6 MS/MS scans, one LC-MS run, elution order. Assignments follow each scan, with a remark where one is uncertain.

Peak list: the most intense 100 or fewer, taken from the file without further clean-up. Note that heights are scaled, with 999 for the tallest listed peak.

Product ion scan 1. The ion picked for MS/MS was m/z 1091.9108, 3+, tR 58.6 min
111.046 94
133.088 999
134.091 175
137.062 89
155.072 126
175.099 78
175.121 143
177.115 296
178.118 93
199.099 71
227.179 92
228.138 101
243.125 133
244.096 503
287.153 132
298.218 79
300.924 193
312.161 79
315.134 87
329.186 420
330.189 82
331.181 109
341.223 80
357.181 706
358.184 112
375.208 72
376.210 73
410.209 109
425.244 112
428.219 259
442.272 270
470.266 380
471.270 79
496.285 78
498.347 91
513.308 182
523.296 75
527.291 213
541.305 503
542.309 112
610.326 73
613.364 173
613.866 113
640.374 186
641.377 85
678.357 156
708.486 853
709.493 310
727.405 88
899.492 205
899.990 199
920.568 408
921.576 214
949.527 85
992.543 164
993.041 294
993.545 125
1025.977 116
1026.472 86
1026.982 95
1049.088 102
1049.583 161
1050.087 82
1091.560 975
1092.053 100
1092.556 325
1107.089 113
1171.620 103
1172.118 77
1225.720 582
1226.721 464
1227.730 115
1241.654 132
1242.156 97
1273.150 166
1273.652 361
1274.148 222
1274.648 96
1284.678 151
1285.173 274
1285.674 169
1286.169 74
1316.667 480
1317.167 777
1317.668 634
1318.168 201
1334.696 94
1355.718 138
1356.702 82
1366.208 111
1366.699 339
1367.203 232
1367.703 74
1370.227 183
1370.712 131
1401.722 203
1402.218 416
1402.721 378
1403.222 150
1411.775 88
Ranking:
#1 AGDLIAVSGM[Oxidation]EDISVGETVADPAHPDPLPILR selected as M+2	firm, 99%
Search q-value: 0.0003
Marked peaks:
175.12 → y1
227.18 → int(LI)
244.10 → b3
298.22 → int(LIA)
329.19 → a4
330.19 → a4 M+1
357.18 → b4
358.18 → b4 M+1
442.27 → a5
470.27 → b5
471.27 → b5 M+1
498.35 → y4
513.31 → a6
523.30 → b6-H2O
541.31 → b6
542.31 → b6 M+1
613.36 → y11 2+
613.87 → y11 2+ M+1
640.37 → b7
641.38 → b7 M+1
708.49 → y6
709.49 → y6 M+1
727.41 → b8
899.49 → y17 2+
899.99 → y17 2+ M+1
920.57 → y8
921.58 → y8 M+1
992.54 → y19 2+
993.04 → y19 2+ M+1
993.55 → y19 2+ M+2
1049.09 → y20 2+
1049.58 → y20 2+ M+1
1050.09 → y20 2+ M+2
1225.72 → y11
1226.72 → y11 M+1
1227.73 → y11 M+2
1273.15 → y24 2+
1273.65 → y24 2+ M+1
1274.15 → y24 2+ M+2
1274.65 → y24 2+ M+3
1316.67 → y25 2+
1317.17 → y25 2+ M+1
1317.67 → y25 2+ M+2
1318.17 → y25 2+ M+3
1366.21 → y26 2+
1366.70 → y26 2+ M+1
1367.20 → y26 2+ M+2
1367.70 → y26 2+ M+3
1401.72 → y27 2+
1402.22 → y27 2+ M+1
1402.72 → y27 2+ M+2
1403.22 → y27 2+ M+3
1411.78 → y13

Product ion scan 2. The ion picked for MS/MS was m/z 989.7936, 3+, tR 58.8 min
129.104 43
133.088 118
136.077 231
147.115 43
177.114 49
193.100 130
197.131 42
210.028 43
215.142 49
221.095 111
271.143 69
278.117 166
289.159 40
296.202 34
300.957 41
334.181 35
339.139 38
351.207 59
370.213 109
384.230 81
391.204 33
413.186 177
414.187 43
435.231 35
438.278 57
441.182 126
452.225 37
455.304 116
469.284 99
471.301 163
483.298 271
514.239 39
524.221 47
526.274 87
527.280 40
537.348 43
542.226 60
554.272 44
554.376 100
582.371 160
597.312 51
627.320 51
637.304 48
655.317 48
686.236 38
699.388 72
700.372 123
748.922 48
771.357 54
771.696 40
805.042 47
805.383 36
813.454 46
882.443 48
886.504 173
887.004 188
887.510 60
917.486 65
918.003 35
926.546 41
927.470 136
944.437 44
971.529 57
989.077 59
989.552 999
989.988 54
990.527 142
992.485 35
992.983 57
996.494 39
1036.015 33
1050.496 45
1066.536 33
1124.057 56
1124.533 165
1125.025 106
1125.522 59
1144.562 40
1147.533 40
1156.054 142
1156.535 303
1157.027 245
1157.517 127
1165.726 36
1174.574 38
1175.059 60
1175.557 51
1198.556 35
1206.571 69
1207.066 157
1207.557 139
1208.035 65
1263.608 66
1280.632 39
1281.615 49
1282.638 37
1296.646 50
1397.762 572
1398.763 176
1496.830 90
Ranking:
#1 GYGYITPDDGGEDVFVHFN[Deamidated]GIDM[Oxidation]VGFK selected as M+1	good, 90%
Taxon: Leuconostoc gelidum
Marked peaks:
129.10 → y1-H2O
136.08 → imm(Y)
147.12 → y1
193.10 → a2
221.10 → b2
278.12 → b3
334.18 → y3-NH3
351.21 → y3
413.19 → a4
414.19 → a4 M+1
435.23 → int(GYIT)
441.18 → b4
526.27 → a5
527.28 → a5 M+1
554.27 → b5
597.31 → y5
627.32 → a6
637.30 → b6-H2O
655.32 → b6
882.44 → y8
992.98 → y18 2+
1050.50 → y19 2+
1124.53 → y21-CH4SO 2+
1125.03 → y21-CH4SO 2+ M+1
1125.52 → y21-CH4SO 2+ M+2
1144.56 → y10
1147.53 → y21-H2O 2+
1156.54 → y21 2+
1157.03 → y21 2+ M+1
1175.06 → y22-CH4SO 2+
1175.56 → y22-CH4SO 2+ M+1
1198.56 → y22-NH3 2+
1207.07 → y22 2+
1263.61 → y11-H2O
1281.62 → y11

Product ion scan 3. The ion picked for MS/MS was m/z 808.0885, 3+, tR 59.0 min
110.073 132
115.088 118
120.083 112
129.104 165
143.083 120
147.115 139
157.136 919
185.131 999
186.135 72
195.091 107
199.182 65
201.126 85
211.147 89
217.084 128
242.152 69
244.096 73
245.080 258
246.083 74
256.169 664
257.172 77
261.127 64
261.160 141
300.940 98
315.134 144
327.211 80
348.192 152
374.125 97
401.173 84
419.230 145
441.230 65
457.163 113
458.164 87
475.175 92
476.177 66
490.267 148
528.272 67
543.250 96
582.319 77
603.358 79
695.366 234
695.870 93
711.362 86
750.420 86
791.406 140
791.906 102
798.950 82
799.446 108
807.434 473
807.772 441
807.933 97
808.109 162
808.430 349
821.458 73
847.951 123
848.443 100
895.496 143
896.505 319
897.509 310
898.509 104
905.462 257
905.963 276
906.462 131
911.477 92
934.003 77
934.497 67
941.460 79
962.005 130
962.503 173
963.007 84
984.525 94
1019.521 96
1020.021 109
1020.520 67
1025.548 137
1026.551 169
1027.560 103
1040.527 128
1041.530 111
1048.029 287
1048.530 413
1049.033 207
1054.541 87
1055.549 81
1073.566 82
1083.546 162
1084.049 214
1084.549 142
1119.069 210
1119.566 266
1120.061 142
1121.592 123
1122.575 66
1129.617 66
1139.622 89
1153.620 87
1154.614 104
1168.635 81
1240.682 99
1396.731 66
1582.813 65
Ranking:
#1 ALAAGDIDINAFQHYAFLAASNK selected as M+1	firm, 99%
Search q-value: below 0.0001
Marked peaks:
110.07 → imm(H)
115.09 → int(AA-CO)
120.08 → imm(F)
129.10 → y1-H2O
143.08 → int(AA)
147.12 → y1
157.14 → a2
185.13 → b2
186.14 → b2 M+1
244.10 → int(AGD)
256.17 → b3
257.17 → b3 M+1
261.16 → y2
315.13 → int(AAGD)
327.21 → b4
348.19 → y3
401.17 → int(GDID)
419.23 → y4
490.27 → y5
603.36 → y6
750.42 → y7
791.41 → y14 2+
791.91 → y14 2+ M+1
821.46 → y8
847.95 → y15 2+
905.46 → y16 2+
905.96 → y16 2+ M+1
906.46 → y16 2+ M+2
962.01 → y17 2+
962.50 → y17 2+ M+1
963.01 → y17 2+ M+2
984.53 → y9
1019.52 → y18 2+
1020.02 → y18 2+ M+1
1020.52 → y18 2+ M+2
1025.55 → b11
1026.55 → b11 M+1
1027.56 → b11 M+2
1048.03 → y19 2+
1048.53 → y19 2+ M+1
1049.03 → y19 2+ M+2
1083.55 → y20 2+
1084.05 → y20 2+ M+1
1084.55 → y20 2+ M+2
1119.07 → y21 2+
1119.57 → y21 2+ M+1
1120.06 → y21 2+ M+2
1121.59 → y10
1154.61 → b12-H2O
1396.73 → y12

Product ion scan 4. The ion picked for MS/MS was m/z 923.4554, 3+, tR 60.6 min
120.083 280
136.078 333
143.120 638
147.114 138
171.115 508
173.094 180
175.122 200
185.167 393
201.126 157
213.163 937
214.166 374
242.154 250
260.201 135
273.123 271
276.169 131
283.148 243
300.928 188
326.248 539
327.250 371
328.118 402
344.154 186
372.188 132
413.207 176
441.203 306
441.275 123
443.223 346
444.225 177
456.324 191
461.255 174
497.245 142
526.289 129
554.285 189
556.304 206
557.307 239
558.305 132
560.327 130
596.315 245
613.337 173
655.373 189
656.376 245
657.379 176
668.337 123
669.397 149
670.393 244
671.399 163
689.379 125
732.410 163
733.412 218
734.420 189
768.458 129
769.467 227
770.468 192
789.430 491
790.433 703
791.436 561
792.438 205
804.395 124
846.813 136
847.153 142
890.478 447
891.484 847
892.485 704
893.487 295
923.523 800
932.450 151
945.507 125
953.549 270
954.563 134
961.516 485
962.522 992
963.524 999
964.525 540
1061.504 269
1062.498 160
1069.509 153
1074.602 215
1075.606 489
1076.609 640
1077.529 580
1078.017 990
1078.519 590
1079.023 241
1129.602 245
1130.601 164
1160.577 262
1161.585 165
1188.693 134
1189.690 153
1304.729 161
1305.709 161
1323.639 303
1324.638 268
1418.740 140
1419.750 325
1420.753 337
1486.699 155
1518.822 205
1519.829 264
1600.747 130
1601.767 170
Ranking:
#1 GIATGNVPDDILNYYVEQDEHYLK selected as M+2	tentative, 60%
#2 GIATGNVPDDILN[Deamidated]YYVEQDEHYLK selected as M+1	speculative, 35%
Marked peaks, assuming the first:
136.08 → imm(Y)
143.12 → a2
147.11 → y1
171.12 → b2
242.15 → b3
260.20 → y2
497.25 → b6-NH3
560.33 → y4
596.32 → b7-NH3
613.34 → b7
689.38 → y5
804.40 → y6
932.45 → y7
1061.50 → y8
1062.50 → y8 M+1
1077.53 → y17 2+
1160.58 → y9
1161.59 → y9 M+1
1323.64 → y10
1324.64 → y10 M+1
1486.70 → y11
1600.75 → y12

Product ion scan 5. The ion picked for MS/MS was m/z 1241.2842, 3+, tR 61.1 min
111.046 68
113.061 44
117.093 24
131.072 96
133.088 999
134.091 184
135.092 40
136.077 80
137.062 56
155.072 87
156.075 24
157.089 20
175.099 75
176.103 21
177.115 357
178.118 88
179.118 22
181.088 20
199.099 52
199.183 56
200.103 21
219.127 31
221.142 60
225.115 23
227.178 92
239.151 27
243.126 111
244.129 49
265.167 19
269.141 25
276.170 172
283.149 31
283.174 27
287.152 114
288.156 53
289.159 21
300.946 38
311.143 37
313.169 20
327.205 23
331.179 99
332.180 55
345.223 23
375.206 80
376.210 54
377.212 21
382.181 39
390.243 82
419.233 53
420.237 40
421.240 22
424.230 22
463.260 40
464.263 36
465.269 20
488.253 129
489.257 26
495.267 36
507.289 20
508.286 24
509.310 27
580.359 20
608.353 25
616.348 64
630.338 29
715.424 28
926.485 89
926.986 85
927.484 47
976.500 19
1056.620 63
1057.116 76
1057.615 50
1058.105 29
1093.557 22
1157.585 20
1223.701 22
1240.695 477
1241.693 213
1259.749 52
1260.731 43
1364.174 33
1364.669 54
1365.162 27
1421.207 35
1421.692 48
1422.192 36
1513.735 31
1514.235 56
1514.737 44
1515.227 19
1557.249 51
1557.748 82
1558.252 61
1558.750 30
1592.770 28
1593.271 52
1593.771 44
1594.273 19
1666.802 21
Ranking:
#1 LLYFASGQNGDEIQAYMTALQENGEYVVKPDTR selected as M+1	firm, 99%
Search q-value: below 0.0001 | Taxon: Leuconostoc gelidum
Marked peaks:
136.08 → imm(Y)
199.18 → a2
227.18 → b2
276.17 → y2
382.18 → int(YFA)
390.24 → b3
424.23 → int(LYF)
488.25 → y4
489.26 → y4 M+1
495.27 → int(LYFA)
580.36 → a5
608.35 → b5
616.35 → y5
630.34 → y11-H2O 2+
715.42 → y6
976.50 → b9-H2O
1364.17 → y24 2+
1364.67 → y24 2+ M+1
1365.16 → y24 2+ M+2
1421.21 → y25 2+
1513.74 → y27 2+
1514.24 → y27 2+ M+1
1514.74 → y27 2+ M+2
1515.23 → y27 2+ M+3
1557.25 → y28 2+
1557.75 → y28 2+ M+1
1558.25 → y28 2+ M+2
1558.75 → y28 2+ M+3
1592.77 → y29 2+
1593.27 → y29 2+ M+1
1593.77 → y29 2+ M+2
1594.27 → y29 2+ M+3

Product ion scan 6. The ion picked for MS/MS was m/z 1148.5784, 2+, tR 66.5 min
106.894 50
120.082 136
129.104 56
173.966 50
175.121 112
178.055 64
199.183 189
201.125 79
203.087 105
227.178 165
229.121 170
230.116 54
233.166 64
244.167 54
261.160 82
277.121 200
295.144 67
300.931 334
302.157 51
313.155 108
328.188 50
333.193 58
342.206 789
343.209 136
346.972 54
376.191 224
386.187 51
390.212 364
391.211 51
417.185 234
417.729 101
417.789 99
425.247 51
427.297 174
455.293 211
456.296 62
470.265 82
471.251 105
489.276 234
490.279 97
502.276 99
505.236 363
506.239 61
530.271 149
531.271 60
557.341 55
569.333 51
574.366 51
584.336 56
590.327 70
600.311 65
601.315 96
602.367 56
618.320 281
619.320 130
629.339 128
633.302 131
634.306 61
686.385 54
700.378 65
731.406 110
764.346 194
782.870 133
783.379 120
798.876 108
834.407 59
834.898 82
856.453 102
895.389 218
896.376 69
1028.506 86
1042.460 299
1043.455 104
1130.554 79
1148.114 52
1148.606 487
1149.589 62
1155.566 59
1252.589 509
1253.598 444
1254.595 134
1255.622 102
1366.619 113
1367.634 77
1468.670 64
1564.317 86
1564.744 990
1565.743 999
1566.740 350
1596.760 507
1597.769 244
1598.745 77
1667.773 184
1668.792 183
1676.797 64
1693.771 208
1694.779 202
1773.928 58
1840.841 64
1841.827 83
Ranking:
#1 LIDLFEPTNPIFMMQDSGAR selected as M+1	firm, 99%
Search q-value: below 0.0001
Marked peaks:
120.08 → imm(F)
175.12 → y1
199.18 → a2
201.13 → int(ID-CO)
227.18 → b2
229.12 → int(ID)
233.17 → int(LF-CO)
261.16 → int(LF)
277.12 → int(FE)
295.14 → int(PTN-H2O)
313.16 → int(PTN)
342.21 → b3
343.21 → b3 M+1
376.19 → int(DLF)
390.21 → y4
427.30 → a4
455.29 → b4
456.30 → b4 M+1
489.28 → int(IDLF)
490.28 → int(IDLF) M+1
505.24 → y5
506.24 → y5 M+1
574.37 → a5
602.37 → b5
633.30 → y6
634.31 → y6 M+1
731.41 → b6
764.35 → y7
782.87 → y14 2+
895.39 → y8
1042.46 → y9
1043.46 → y9 M+1
1252.59 → y11
1253.60 → y11 M+1
1254.60 → y11 M+2
1366.62 → y12
1564.74 → y14
1565.74 → y14 M+1
1566.74 → y14 M+2
1693.77 → y15
1694.78 → y15 M+1
1840.84 → y16

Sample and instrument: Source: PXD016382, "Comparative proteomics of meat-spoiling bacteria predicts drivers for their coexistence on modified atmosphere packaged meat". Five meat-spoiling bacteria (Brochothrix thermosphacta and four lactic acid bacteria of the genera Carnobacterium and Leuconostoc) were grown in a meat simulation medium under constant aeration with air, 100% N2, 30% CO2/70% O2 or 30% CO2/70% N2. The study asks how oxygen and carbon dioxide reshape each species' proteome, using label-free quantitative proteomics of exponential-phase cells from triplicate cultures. Sample conditions: material: bacterial cells; medium: meat simulation medium; time: exponential growth phase. Proteolytic enzyme: trypsin. Instrument = Q Exactive HF-X; fragmentation = HCD.